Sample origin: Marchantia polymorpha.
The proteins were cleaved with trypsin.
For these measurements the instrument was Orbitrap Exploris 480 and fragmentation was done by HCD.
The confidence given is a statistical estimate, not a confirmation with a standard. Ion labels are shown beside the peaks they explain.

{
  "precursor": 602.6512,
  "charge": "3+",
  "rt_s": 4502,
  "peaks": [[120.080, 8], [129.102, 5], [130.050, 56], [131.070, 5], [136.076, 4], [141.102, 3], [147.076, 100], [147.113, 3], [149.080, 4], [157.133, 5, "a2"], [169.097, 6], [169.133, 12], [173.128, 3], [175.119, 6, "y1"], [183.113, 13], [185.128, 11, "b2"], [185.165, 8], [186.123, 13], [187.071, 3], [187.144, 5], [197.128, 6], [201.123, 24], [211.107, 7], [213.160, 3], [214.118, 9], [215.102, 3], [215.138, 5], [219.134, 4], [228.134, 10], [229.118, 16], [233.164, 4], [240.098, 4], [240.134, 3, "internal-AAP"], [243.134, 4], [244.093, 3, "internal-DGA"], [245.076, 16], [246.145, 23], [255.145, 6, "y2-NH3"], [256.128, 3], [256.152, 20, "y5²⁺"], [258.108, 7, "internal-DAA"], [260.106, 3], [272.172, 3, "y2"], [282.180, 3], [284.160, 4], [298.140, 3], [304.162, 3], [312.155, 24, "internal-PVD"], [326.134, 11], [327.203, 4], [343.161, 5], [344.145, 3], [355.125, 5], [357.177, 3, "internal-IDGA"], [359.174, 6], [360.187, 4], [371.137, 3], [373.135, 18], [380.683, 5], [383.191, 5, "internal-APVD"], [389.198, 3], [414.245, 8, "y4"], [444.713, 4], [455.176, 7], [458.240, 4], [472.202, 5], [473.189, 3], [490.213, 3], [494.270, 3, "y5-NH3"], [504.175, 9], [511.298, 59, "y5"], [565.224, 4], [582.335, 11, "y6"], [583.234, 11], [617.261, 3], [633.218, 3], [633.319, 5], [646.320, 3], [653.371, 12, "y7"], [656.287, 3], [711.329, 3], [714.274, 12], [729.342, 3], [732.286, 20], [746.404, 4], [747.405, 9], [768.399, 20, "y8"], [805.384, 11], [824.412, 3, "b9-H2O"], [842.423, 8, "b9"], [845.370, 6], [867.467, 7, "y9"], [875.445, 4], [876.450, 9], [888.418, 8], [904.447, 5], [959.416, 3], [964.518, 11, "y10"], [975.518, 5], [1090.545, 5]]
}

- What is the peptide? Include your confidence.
  #1 IAVDSIDGAPVDAAPAAPR - firm

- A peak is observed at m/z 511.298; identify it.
  m/z: 511.298 | Ion: y5 | Description: the last 5 residues (PAAPR), charge 1+

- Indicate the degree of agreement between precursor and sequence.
  theoretical_mz=602.6513; error=-0.1 ppm.